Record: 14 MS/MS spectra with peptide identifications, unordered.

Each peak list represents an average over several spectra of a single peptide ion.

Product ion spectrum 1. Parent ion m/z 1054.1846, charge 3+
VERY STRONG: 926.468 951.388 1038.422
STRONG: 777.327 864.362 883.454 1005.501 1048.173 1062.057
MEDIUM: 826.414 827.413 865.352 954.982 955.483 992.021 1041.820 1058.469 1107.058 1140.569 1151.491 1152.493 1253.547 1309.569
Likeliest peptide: FQVGGNATHLVTPSEIISGTLSSSENNDASK
Reliability: 90%
What each peak is:
777.327,y7+
826.414,b16++
864.362,y8+
865.352,y8+ isotope
926.468,b18++
951.388,y9+
954.982,b19++
955.483,b19++ isotope
1005.501,b20++
1038.422,y10+
1048.173,precursor-H2O+++
1062.057,b21++
1140.569,b23-NH3++
1151.491,y11+
1152.493,y11+ isotope
1309.569,y13+

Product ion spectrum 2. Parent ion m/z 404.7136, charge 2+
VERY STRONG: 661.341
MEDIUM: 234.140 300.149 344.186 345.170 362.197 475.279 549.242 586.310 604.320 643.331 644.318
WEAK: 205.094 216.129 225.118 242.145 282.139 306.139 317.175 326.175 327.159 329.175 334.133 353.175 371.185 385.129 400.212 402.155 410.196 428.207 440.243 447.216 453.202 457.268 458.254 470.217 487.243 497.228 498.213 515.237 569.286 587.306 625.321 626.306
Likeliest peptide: FGELQSK
Reliability: 99%
What each peak is:
205.094,b2+
216.129,y2-H2O+
234.140,y2+
242.145,internal-LQ
282.139,internal-GEL-H2O
300.149,internal-GEL
306.139,a3+
329.175,internal-LQS
334.133,b3+
344.186,y3-H2O+
345.170,y3-NH3+
353.175,internal-ELQ-H2O
362.197,y3+
371.185,internal-ELQ
428.207,internal-GELQ
447.216,b4+
457.268,y4-H2O+
458.254,y4-NH3+
475.279,y4+
586.310,y5-H2O+
587.306,y5-H2O+ isotope
604.320,y5+
643.331,y6-H2O+
644.318,y6-NH3+
661.341,y6+

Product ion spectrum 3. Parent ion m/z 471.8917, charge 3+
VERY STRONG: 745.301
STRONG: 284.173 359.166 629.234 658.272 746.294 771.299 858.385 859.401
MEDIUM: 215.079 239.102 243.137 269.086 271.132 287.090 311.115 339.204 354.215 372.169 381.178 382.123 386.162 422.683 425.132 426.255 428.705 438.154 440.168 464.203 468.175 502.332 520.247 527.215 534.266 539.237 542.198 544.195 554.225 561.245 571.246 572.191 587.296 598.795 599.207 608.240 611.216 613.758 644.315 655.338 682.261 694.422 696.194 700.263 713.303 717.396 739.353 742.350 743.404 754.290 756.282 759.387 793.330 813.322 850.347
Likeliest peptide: GIDGNVLSSGDHDK
Reliability: 90%
What each peak is:
381.178,y3-H2O+
386.162,internal-DGNV
440.168,b5-NH3+
539.237,b6-NH3+
554.225,y5-NH3+
571.246,y5+
613.758,y12-NH3++
658.272,y6+
739.353,b8-NH3+
745.301,y7+
746.294,y7+ isotope
858.385,y8+
859.401,y8+ isotope

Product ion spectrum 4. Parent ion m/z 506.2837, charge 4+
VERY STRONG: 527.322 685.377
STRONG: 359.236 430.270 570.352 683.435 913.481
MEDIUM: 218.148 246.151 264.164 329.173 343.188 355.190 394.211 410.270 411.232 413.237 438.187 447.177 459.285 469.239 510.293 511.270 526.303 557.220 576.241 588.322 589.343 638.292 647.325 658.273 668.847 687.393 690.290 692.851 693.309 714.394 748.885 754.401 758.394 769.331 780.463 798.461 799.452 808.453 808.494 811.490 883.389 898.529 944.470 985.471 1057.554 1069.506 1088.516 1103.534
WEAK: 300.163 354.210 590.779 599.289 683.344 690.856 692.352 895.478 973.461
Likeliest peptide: GKPQPSFDQTKPALPALAR
Reliability: 90%
What each peak is:
246.151,y2+
264.164,y5++
354.210,internal-KPQ
359.236,y3+
394.211,b4-NH3+
410.270,internal-KPAL
411.232,b4+
413.237,y4-NH3+
430.270,y4+
447.177,internal-PSFD
510.293,y5-NH3+
527.322,y5+
599.289,b11-NH3++
647.325,b12-H2O++
683.344,b13-NH3++
714.394,y13++
808.494,y8+
985.471,b9+

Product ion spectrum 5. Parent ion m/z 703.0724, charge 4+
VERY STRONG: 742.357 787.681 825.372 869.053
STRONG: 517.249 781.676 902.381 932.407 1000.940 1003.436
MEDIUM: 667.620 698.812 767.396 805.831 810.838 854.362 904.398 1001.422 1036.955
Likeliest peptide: GFMLSTTAHGVVSSYMHTC(+57.02)PQPGMGR
Reliability: 90%
What each peak is:
517.249,y5+
667.620,y18+++
698.812,precursor-NH3++++
742.357,y7+
787.681,y22+++
825.372,y23+++
854.362,y15++
869.053,y24+++
902.381,y8+
932.407,y17++
1000.940,y18++

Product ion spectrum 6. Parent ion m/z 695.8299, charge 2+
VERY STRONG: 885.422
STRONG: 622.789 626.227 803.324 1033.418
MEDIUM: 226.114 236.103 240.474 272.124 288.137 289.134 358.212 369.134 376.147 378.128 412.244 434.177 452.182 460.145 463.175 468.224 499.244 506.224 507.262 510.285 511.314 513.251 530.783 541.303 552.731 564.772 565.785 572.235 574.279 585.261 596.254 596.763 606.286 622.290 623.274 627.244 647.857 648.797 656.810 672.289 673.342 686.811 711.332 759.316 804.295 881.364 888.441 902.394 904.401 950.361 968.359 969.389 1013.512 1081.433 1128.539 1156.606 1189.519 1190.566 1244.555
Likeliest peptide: FDDKPDYSYLK
Reliability: 99%
What each peak is:
376.147,internal-PDY
378.128,b3+
463.175,internal-PDYS
506.224,b4+
507.262,y8++
510.285,y4+
564.772,y9++
585.261,b5-H2O+
622.290,y10++
622.789,b10++
673.342,y5+
686.811,precursor-H2O++
881.364,b7+
885.422,y7+
950.361,b8-H2O+
968.359,b8+
1013.512,y8+
1128.539,y9+
1244.555,b10+

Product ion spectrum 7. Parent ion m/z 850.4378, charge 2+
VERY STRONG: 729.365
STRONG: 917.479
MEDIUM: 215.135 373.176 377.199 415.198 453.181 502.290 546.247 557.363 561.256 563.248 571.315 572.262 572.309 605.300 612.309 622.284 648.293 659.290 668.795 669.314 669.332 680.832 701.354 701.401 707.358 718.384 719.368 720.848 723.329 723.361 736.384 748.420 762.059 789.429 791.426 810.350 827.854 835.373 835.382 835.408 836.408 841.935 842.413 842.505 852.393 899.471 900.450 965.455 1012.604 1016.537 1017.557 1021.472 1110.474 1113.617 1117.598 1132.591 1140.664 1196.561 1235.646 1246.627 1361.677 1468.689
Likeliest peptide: ELPQDTVQALDIAMR
Reliability: 99%
What each peak is:
215.135,a2+
377.199,y3+
605.300,y5+
669.314,internal-PQDTVQ
680.832,y12++
701.354,y6-NH3+
718.384,y6+
720.848,y13-NH3++
729.365,y13++
789.429,y7+
841.935,precursor-NH3++
899.471,y8-H2O+
900.450,y8-NH3+
917.479,y8+
965.455,b9-NH3+
1016.537,y9+
1017.557,y9+ isotope
1117.598,y10+

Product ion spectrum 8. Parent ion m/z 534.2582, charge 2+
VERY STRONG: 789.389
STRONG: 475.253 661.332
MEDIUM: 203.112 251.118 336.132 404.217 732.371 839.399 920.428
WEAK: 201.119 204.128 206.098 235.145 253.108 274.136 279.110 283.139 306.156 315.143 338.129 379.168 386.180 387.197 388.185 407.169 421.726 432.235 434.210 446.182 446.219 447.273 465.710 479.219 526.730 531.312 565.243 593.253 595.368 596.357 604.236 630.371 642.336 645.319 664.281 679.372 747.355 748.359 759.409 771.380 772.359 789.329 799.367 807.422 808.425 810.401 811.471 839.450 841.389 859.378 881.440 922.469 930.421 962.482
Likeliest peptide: FMGAWASAAR
Reliability: 99%
What each peak is:
251.118,a2+
279.110,b2+
315.143,internal-GAW
336.132,b3+
379.168,a4+
386.180,internal-GAWA
387.197,y4-NH3+
404.217,y4+
407.169,b4+
446.182,internal-MGAW
475.253,y5+
565.243,a5+
593.253,b5+
661.332,y6+
664.281,b6+
732.371,y7+
771.380,y8-H2O+
772.359,y8-NH3+
789.389,y8+
920.428,y9+

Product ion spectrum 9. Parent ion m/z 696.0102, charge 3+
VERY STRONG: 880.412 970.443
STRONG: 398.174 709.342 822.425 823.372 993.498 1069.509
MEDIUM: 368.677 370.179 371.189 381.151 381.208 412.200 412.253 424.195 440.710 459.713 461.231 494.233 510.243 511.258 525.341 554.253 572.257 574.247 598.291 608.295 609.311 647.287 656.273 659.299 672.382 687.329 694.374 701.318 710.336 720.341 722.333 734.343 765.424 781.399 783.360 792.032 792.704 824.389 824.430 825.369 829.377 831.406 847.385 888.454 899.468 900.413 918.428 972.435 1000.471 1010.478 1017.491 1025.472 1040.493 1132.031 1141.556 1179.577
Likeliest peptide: EQLSNFQAVVFTDMSIEK
Reliability: 90%
What each peak is:
371.189,b3+
412.200,y7++
554.253,b5-H2O+
572.257,b5+
701.318,b6-H2O+
722.333,y6+
823.372,y7+
824.389,y7+ isotope
829.377,b7-H2O+
847.385,b7+
900.413,b8-H2O+
918.428,b8+
970.443,y8+
1000.471,b9-NH3+
1017.491,b9+
1069.509,y9+

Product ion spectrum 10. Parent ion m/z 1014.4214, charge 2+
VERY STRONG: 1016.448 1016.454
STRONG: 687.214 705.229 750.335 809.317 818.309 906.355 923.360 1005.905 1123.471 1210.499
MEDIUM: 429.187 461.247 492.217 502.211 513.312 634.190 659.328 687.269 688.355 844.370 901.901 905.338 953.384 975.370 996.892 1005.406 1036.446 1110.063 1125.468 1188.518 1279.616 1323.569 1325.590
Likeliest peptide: EEMDEALSSLNGMEMEGR
Reliability: 90%
What each peak is:
429.187,internal-DEAL
492.217,y4+
634.190,b5+
687.214,b6-H2O+
705.229,b6+
809.317,y7+
818.309,b7+
905.338,b8+
923.360,y8+
1005.406,precursor-H2O++
1005.905,precursor-NH3++
1036.446,y9+
1123.471,y10+
1210.499,y11+
1323.569,y12+

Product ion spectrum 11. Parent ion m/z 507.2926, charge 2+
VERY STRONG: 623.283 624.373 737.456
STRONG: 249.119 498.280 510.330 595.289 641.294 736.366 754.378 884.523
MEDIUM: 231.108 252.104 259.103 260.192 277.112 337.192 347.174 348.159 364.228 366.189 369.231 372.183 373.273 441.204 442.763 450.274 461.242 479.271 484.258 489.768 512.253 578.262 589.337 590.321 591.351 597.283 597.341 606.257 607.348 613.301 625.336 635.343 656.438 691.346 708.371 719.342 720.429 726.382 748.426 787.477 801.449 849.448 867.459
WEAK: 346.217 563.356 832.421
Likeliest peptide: EFLNHIIK
Reliability: 99%
What each peak is:
249.119,a2+
252.104,internal-NH
259.103,b2-H2O+
260.192,y2+
277.112,b2+
364.228,internal-HII
369.231,y6++
372.183,b3-H2O+
373.273,y3+
442.763,y7++
498.280,precursor-H2O++
510.330,y4+
512.253,internal-FLNH
607.348,y5-NH3+
613.301,a5+
623.283,b5-H2O+
624.373,y5+
641.294,b5+
720.429,y6-NH3+
726.382,a6+
736.366,b6-H2O+
737.456,y6+
754.378,b6+
849.448,b7-H2O+
867.459,b7+
884.523,y7+

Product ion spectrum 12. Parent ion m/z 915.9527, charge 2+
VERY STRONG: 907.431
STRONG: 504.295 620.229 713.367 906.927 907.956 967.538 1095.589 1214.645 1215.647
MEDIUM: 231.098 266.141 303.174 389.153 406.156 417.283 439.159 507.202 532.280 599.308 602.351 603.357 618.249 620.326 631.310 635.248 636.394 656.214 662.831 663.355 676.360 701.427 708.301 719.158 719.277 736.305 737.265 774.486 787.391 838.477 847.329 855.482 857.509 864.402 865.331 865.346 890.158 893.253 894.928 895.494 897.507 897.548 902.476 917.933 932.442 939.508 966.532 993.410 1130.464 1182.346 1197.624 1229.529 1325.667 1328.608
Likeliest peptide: EEFTQTEAGHVVTVQR
Reliability: 99%
What each peak is:
231.098,a2+
303.174,y2+
406.156,b3+
507.202,b4+
602.351,y5+
635.248,b5+
662.831,y12++
701.427,y6+
708.301,a6+
713.367,y13++
719.277,b6-NH3+
736.305,b6+
838.477,y7+
847.329,b7-H2O+
865.346,b7+
895.494,y8+
906.927,precursor-H2O++
907.431,precursor-NH3++
966.532,y9+
993.410,b9+
1095.589,y10+
1130.464,b10+
1229.529,b11+
1328.608,b12+

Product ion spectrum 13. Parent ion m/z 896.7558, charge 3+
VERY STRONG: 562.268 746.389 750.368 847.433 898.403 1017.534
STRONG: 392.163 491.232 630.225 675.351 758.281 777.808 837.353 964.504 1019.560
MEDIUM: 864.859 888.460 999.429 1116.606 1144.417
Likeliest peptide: GDDEGGVQEEQGGVSQVGLTAIAVGC(+57.02)R
Reliability: 90%
What each peak is:
392.163,y3+
491.232,y4+
562.268,y5+
630.225,b7+
675.351,y6+
746.389,y7+
758.281,b8+
847.433,y8+
1017.534,y10+
1116.606,y11+
1144.417,b11+

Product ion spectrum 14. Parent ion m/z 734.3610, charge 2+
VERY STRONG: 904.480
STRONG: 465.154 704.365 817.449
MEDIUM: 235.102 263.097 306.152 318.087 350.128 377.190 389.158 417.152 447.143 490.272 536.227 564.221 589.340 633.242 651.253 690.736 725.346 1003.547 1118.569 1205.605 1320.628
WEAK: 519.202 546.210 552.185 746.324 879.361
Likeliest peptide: FDSDVSLDVIAMR
Reliability: 99%
What each peak is:
235.102,a2+
263.097,b2+
306.152,y2+
318.087,internal-DSD
350.128,b3+
377.190,y3+
389.158,internal-SDVS
417.152,internal-DSDV
447.143,b4-H2O+
465.154,b4+
490.272,y4+
536.227,a5+
546.210,b5-H2O+
564.221,b5+
589.340,y5+
633.242,b6-H2O+
651.253,b6+
704.365,y6+
725.346,precursor-H2O++
746.324,b7-H2O+
817.449,y7+
879.361,b8+
904.480,y8+
1003.547,y9+
1118.569,y10+
1205.605,y11+
1320.628,y12+

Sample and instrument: The sample derives from Zea mays. Acquired with CID fragmentation.